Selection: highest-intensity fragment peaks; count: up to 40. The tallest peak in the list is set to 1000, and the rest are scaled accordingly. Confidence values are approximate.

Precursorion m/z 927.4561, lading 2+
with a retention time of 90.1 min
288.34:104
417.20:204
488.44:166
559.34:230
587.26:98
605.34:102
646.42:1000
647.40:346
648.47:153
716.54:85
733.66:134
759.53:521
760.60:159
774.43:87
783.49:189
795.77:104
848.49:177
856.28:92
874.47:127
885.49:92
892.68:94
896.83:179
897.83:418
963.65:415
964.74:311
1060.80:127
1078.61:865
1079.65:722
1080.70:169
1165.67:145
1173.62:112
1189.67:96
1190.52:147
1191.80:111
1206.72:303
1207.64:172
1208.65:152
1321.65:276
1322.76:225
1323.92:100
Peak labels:
y6 646.42
y10 1078.61
y10 M+1 1079.65
y7 759.53
y9 963.65
y6 M+1 647.40
y9 M+1 964.74
y11 1206.72
y12 1321.65
y5 559.34
y12 M+1 1322.76
y3 417.20
y11 M+1 1207.64
y4 488.44
y7 M+1 760.60
b10 1208.65
b7-NH3 874.47
y2 288.34
y11-NH3 1189.67
ID: VFDK[+43.0058]DQDGFISAAELR [85%] / [+43.0058]-VFDKDQDGFISAAELR [5%]
Localization is not certain.
Modifications: carbamylation on K4
Molecular formula: C81H124N22O28
Calculated mass: 1852.8955 Da
Mass error: +1.1 ppm
Protein: Calmodulin (P04464)
Stretches of unproven order: V1-K4, G8-F9, L15-R16

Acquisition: Species in the dataset: Triticum aestivum and [Pennisetum] glaucum subsp. monodii. Experimental condition: extract: total protein, SDS-PAGE pre-fractionated, in-gel tryptic digest. Protease: trypsin. Acquisition: CID on LTQ Orbitrap Elite. Fragment tolerance: 0.5 m/z.